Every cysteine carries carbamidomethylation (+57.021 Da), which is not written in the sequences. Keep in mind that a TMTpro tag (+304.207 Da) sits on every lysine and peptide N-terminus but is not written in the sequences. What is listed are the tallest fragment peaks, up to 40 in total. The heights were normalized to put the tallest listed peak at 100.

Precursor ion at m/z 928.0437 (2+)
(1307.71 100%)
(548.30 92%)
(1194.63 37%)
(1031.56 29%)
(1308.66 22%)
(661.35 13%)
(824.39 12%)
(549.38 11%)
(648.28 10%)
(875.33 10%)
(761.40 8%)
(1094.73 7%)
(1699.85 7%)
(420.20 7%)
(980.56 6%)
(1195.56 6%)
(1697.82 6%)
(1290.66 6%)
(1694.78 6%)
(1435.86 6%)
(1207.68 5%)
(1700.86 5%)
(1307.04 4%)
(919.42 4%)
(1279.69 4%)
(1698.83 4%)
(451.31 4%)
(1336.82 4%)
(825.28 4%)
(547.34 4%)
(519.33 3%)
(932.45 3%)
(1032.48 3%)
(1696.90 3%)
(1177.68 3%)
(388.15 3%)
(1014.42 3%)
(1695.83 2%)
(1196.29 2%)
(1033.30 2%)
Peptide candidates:
1. DVELNGVYIPK (0.99)
Mods: only the fixed ones | Error: -1.0 ppm | Matched intensity: 89% | Measured neutral mass: 1854.073 Da | Residues whose order the peaks leave open: none
Fragment assignments:
420.20	b1
451.31	y1
519.33	b2
548.30	y2
549.38	y2 isotope
648.28	b3
661.35	y3
761.40	b4
824.39	y4
825.28	y4 isotope
875.33	b5
932.45	b6
980.56	y6
1014.42	b7-NH3
1031.56	b7
1032.48	b7 isotope
1094.73	y7
1177.68	b8-NH3
1194.63	b8
1195.56	b8 isotope
1207.68	y8
1279.69	a9
1290.66	b9-NH3
1307.71	b9
1308.66	b9 isotope
1336.82	y9
1435.86	y10

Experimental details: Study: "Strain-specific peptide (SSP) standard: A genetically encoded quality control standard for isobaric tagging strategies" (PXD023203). The sample comes from Mus musculus. Experimental condition: material: liver; mixed channels: liver from 8 mouse strains (129S1/SvImJ, A/J, C57BL/6J, CAST/EiJ, NOD/ShiLtJ, NZO/HlLtJ, PWK/PhJ, WSB/EiJ). Protease used: trypsin. MS instrument: Orbitrap Eclipse | fragmentation: CID. MS2 resolution: low (0.5 m/z tolerance).